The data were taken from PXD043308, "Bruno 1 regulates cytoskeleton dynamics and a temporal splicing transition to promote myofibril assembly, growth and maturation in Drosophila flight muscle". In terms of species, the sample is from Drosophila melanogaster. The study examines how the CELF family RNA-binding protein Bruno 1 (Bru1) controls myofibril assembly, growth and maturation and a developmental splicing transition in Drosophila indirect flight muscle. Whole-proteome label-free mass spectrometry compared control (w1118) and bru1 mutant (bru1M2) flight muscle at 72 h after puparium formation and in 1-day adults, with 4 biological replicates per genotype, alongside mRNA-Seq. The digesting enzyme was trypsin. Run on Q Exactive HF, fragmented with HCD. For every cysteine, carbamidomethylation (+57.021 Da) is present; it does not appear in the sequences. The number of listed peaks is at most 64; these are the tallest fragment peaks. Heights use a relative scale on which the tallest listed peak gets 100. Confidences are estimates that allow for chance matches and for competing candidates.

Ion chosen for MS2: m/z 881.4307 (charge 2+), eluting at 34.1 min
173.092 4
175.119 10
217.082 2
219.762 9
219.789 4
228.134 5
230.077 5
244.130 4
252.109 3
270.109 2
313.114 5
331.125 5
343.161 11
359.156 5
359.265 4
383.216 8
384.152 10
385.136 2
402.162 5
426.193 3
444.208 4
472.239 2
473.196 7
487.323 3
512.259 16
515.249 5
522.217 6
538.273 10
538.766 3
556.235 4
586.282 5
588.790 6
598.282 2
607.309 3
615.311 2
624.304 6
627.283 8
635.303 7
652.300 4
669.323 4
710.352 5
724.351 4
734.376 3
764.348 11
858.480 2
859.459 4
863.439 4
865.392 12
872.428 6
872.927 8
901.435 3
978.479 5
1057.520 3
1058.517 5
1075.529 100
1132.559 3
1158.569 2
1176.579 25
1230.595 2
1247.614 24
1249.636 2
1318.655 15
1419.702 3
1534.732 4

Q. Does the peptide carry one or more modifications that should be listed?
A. Nope.

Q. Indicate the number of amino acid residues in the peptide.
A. A total of 16 residues.

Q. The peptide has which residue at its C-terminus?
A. That is arginine (R).

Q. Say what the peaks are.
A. 175.12 [y1 +R], 383.22 [y3 +AH], 512.26 [y4 +E], 627.28 [y5 +D], 764.35 [y6 +H], 865.39 [y7 +T], 978.48 [y8 +L], 1075.53 [y9 +P], 538.27 [y9++], 1176.58 [y10 +T], 588.79 [y10++], 1247.61 [y11 +A], 624.30 [y11++], 1318.66 [y12 +A], 1419.70 [y13 +T], 710.35 [y13++], 1534.73 [y14 +D], 228.13 [b2 +IN], 343.16 [b3 +D], 444.21 [b4 +T], 515.25 [b5 +A], 586.28 [b6 +A], 1057.52 [y9-H2O], 1058.52 [y9-NH3], 1158.57 [y10-H2O], 1230.60 [y11-NH3], 615.31 [y11-H2O++], 426.19 [b4-H2O], 669.32 [b7-H2O], 872.43 [prec-H2O++], 872.93 [prec-NH3++], 173.09 [int. TA], 217.08 [int. DT], 230.08 [int. ND], 244.13 [int. TAA], 313.11 [int. NDT-H2O], 331.13 [int. NDT], 359.16 [int. DTAA], 402.16 [int. NDTA]

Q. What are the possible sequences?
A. INDTAATPLTHDEAHR - 99%

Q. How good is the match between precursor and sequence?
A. The error is +1.5 ppm relative to the theoretical m/z of 881.4294.

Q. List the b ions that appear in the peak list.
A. b2, b3, b4, b5 and b6.

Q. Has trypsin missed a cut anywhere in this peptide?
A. No missed sites.

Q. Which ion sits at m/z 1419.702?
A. m/z 1419.702 is identified as y13, representing the last 13 residues (TAATPLTHDEAHR), charge 1+.